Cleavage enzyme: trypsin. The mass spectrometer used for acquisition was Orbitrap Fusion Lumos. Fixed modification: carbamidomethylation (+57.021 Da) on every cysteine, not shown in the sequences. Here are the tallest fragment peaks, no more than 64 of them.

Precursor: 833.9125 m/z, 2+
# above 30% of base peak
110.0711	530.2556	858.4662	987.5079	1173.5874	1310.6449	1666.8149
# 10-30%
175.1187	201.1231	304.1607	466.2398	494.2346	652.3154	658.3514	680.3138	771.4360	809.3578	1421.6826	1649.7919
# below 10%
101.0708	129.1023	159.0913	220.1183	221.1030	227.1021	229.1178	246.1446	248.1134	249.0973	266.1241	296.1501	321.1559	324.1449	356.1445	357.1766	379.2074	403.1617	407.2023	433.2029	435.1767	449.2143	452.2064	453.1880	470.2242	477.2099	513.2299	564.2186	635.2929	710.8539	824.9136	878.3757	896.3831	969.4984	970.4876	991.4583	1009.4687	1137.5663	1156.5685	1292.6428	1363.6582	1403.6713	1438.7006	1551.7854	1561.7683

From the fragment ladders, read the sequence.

With a charge of 2+, the precursor at m/z 833.9125 amounts to 1665.810 Da as a neutral molecule.

y ladder as read from the C-terminus, with water plus a proton (19.018) as the base:
y1 175.1187: +156.1009 = R
y2 304.1607: +129.0420 = E
y3 433.2029: +129.0422 = E
y4 530.2556: +97.0527 = P
y5 658.3514: +128.0958 = K
y6 771.4360: +113.0846 = L/I
y7 858.4662: +87.0302 = S
y8 987.5079: +129.0417 = E
y9 1173.5874: +186.0795 = W
y10 1310.6449: +137.0575 = H
y11 1438.7006: +128.0557 = Q
y12 1551.7854: +113.0848 = L/I
From the last y ion to the intact peptide (MH+): 115.03 = D

For the b series, read from the N-terminus and start from a proton (1.007):
b2 229.1178: +228.1105 = a gap that may be D + L/I, or E + V, or M + P (this step gives no order)
b3 357.1766: +128.0588 = Q
b4 494.2346: +137.0580 = H
b5 680.3138: +186.0792 = W
b6 809.3578: +129.0440 = E
b7 896.3831: +87.0253 = S
b8 1009.4687: +113.0856 = L/I
b9 1137.5663: +128.0976 = K
b11 1363.6582: +226.0919 = a gap that may be E + P (this step gives no order)
Step from the final b ion to the whole peptide (MH+ - H2O): 285.15 = a gap that may be E + R, or V + W (this step gives no order)

Result: DIQHWESLKPEER, 1665.811 Da (calculated). The ladders do not distinguish L from I.

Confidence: 0.99
Fragment ions: 101.0708 (imm Q), 110.0711 (imm H), 159.0913 (imm W), 175.1187 (y1), 201.1231 (a2), 227.1021 (internal PE), 229.1178 (b2), 266.1241 (internal QH), 296.1501 (internal HW-CO), 304.1607 (y2), 324.1449 (internal HW), 356.1445 (internal PEE), 357.1766 (b3), 379.2074 (internal IQH), 403.1617 (internal WES), 433.2029 (y3), 435.1767 (internal HWE-H2O), 452.2064 (internal QHW), 453.1880 (internal HWE), 466.2398 (a4), 477.2099 (b4-NH3), 494.2346 (b4), 513.2299 (y4-NH3), 530.2556 (y4), 652.3154 (a5), 658.3514 (y5), 680.3138 (b5), 710.8539 (y11-H2O²⁺), 771.4360 (y6), 809.3578 (b6), 824.9136 (precursor-H2O²⁺), 858.4662 (y7), 878.3757 (b7-H2O), 896.3831 (b7), 969.4984 (y8-H2O), 970.4876 (y8-NH3), 987.5079 (y8), 991.4583 (b8-H2O), 1009.4687 (b8), 1137.5663 (b9), 1156.5685 (y9-NH3), 1173.5874 (y9), 1292.6428 (y10-H2O), 1310.6449 (y10), 1363.6582 (b11), 1421.6826 (y11-NH3), 1438.7006 (y11), 1551.7854 (y12), 1666.8149 (precursor)